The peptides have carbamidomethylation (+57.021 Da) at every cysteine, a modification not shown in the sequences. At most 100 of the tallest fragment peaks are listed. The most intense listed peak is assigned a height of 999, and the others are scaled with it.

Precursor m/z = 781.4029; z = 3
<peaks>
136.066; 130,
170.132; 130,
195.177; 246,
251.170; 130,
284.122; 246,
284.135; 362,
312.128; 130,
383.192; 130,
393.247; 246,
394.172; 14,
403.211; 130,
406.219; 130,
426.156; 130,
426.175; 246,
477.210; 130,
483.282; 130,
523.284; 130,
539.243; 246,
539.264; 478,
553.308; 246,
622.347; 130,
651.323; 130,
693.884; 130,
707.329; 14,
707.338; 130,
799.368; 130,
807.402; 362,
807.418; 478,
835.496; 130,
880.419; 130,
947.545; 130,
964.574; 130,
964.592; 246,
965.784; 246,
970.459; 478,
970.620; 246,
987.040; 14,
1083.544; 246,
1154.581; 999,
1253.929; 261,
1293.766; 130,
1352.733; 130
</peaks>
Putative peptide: (+26.02)-NGNNLPAPGEVVALYNQYNIR [40%]
Observed mass: 2341.187 Da
Peak assignments: internal PGE = 284.12 | a_3 = 284.14 | b_3 = 312.13 | internal PGEV = 383.19 | b_4 = 426.18 | y_7-17^2 = 477.21 | b_5 = 539.26 | b_7 = 707.34 | y_6 = 807.42 | y_7 = 970.46 | y_8 = 1083.54 | y_9 = 1154.58 | y_11 = 1352.73

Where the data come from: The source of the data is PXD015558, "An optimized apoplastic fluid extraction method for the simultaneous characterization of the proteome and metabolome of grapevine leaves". The sample was sourced from Vitis vinifera. Apoplastic fluid from vacuum-infiltrated leaves; proteins precipitated with ammonium acetate in methanol, separated by 1D gel into two fractions, in-gel trypsin digestion; nanoLC425 Eksigent coupled to a TripleTOF 6600, search against NCBI Vitis vinifera. Proteolysis: trypsin. Note that the instrument was TripleTOF 6600.